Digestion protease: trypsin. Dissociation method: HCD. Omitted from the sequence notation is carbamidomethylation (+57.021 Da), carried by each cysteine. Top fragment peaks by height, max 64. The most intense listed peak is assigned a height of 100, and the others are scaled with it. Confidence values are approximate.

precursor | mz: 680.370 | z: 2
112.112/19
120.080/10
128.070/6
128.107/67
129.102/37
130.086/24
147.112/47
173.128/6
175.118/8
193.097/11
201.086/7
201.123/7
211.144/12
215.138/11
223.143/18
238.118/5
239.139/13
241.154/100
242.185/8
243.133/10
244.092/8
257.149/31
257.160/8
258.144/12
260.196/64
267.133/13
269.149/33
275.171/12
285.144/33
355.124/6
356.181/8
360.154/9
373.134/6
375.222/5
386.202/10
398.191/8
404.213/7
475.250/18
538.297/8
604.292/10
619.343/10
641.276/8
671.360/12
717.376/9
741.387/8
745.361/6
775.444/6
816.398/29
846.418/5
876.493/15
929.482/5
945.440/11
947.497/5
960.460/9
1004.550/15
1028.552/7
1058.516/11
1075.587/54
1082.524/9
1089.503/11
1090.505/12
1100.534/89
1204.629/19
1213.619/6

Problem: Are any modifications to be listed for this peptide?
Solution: Affirmative: acetylation on the N-terminus.

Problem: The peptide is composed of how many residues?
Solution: 11 amino acid residues.

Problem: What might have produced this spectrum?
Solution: (ac)-LEAQTRPFDLK
Confidence in the match: near certain, 99%

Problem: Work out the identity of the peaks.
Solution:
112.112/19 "n/a"
120.080/10 "F immonium"
128.070/6 "n/a"
128.107/67 "a1"
129.102/37 "y1-H2O"
130.086/24 "y1-NH3"
147.112/47 "y1"
173.128/6 "n/a"
175.118/8 "n/a"
193.097/11 "n/a"
201.086/7 "internal EA"
201.123/7 "n/a"
211.144/12 "n/a"
215.138/11 "n/a"
223.143/18 "n/a"
238.118/5 "n/a"
239.139/13 "n/a"
241.154/100 "n/a"
242.185/8 "y2-H2O"
243.133/10 "n/a"
244.092/8 "n/a"
257.149/31 "a2"
257.160/8 "n/a"
258.144/12 "n/a"
260.196/64 "y2"
267.133/13 "b2-H2O"
269.149/33 "n/a"
275.171/12 "n/a"
285.144/33 "b2"
355.124/6 "n/a"
356.181/8 "b3"
360.154/9 "internal PFD"
373.134/6 "n/a"
375.222/5 "y3"
386.202/10 "n/a"
398.191/8 "n/a"
404.213/7 "n/a"
475.250/18 "n/a"
538.297/8 "y9++"
604.292/10 "n/a"
619.343/10 "y5"
641.276/8 "n/a"
671.360/12 "precursor-H2O++"
717.376/9 "n/a"
741.387/8 "b6"
745.361/6 "n/a"
775.444/6 "y6"
816.398/29 "n/a"
846.418/5 "n/a"
876.493/15 "y7"
929.482/5 "n/a"
945.440/11 "n/a"
947.497/5 "n/a"
960.460/9 "n/a"
1004.550/15 "y8"
1028.552/7 "n/a"
1058.516/11 "n/a"
1075.587/54 "y9"
1082.524/9 "b9-H2O"
1089.503/11 "n/a"
1090.505/12 "n/a"
1100.534/89 "b9"
1204.629/19 "y10"
1213.619/6 "b10"